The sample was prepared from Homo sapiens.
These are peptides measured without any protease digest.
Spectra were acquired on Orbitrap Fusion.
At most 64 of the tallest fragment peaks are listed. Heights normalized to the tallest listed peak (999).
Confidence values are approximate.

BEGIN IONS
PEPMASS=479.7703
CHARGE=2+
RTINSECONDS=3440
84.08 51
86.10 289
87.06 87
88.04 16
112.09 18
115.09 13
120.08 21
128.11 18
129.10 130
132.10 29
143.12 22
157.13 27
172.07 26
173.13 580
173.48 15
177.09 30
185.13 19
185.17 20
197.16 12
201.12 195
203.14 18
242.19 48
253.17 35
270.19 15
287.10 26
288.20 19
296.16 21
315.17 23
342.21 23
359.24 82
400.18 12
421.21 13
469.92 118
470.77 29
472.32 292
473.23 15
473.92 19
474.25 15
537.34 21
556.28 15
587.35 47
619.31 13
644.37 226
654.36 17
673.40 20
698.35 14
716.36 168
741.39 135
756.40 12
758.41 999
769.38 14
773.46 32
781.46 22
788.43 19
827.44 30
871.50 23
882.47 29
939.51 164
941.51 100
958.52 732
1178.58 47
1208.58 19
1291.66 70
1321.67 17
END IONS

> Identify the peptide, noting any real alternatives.
SLNGDLRAL, confident, 99%

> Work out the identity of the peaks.
imm L/I	86.10
imm N	87.06
imm D	88.04
imm R-NH3	112.09
y1	132.10
int(NG)	172.07
a2	173.13
y2-H2O	185.13
b2	201.12
y2	203.14
int(LR)	270.19
int(NGD)	287.10
b3	315.17
y3-NH3	342.21
y3	359.24
int(LNGD)	400.18
precursor-H2O^2	470.77
y4	472.32
y5	587.35
y6	644.37
y7-NH3	741.39
b7	756.40
y7	758.41
b8	827.44
y8	871.50

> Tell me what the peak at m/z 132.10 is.
Peak at m/z 132.10, assigned y1: the last residue (L), charge 1+.

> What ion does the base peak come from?
m/z 758.41, ion y7, the last 7 residues (NGDLRAL), charge 1+.

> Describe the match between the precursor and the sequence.
Against the calculated m/z of 479.7694, the error is +1.8 ppm.

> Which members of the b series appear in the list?
b2, b3, b7 and b8.